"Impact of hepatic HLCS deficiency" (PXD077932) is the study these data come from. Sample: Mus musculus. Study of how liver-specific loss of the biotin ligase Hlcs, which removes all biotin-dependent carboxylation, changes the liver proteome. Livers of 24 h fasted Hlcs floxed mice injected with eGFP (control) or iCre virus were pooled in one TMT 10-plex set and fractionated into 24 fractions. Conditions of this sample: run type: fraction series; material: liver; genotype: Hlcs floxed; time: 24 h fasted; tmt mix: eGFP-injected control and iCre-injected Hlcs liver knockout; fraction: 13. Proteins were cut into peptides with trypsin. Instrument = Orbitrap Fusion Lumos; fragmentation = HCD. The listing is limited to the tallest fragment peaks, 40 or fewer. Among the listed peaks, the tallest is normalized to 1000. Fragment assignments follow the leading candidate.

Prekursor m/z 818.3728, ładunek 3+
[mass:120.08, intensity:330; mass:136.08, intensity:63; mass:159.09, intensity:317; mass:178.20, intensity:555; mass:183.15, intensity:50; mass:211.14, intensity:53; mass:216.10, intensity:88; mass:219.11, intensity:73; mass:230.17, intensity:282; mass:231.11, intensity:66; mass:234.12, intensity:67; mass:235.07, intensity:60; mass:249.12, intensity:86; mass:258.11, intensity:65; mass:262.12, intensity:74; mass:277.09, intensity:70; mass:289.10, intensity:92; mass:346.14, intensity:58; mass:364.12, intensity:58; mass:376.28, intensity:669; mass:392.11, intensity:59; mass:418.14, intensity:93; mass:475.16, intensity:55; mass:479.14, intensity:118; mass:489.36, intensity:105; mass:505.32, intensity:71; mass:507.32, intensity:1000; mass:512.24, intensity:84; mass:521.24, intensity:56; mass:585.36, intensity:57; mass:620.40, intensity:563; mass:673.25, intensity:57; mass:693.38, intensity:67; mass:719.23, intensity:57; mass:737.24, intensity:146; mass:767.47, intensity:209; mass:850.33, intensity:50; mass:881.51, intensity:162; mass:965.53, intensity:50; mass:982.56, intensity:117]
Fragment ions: 376.28 (y1), 507.32 (y2), 620.40 (y3), 767.47 (y4), 881.51 (y5), 982.56 (y6), 965.53 (y6-NH3), 346.14 (b3-H2O), 737.24 (b6-H2O), 850.33 (b7-H2O), 249.12 (a2), 216.10 (int. TN), 234.12 (int. NF-CO), 235.07 (int. SM[Oxidation]), 258.11 (int. QE), 262.12 (int. NF), 277.09 (int. M[Oxidation]E), 289.10 (int. C[Carbamidomethyl]Q), 364.12 (int. SM[Oxidation]E), 392.11 (int. M[Oxidation]ED), 418.14 (int. C[Carbamidomethyl]QE), 479.14 (int. SM[Oxidation]ED), 120.08 (immonium F), 159.09 (immonium W), 230.17 (cleaved tag)
Candidate: EFSM[Oxidation]EDIC[Carbamidomethyl]QEWTNFIMK[TMT6plex] - fairly confident
Modified residues: oxidation on M4, carbamidomethylation on C8 and a TMT 6/10/11-plex tag on K17 | Molecular formula: C105[13C]4H162N23[15N]O34S3 | Calculated monoisotopic mass: 2452.0952 Da | Matched intensity: 77% | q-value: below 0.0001